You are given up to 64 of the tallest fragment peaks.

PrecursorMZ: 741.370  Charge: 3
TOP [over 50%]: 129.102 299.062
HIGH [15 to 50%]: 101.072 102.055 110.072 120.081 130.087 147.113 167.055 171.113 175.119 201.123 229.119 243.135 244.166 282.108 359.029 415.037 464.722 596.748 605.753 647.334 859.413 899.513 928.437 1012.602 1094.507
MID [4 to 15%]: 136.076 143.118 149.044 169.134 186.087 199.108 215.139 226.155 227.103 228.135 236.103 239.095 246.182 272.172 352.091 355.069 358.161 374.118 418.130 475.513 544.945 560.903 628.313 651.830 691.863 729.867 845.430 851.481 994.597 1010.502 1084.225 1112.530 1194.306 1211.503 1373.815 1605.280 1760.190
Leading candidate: unassigned
Measured neutral mass: 2221.088 Da

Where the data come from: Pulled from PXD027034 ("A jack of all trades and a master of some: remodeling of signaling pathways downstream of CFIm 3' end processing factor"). The sample under study is from Homo sapiens. Conditions of this sample: material: cultured cells (cell line). Mass spectrometer used: Q Exactive HF.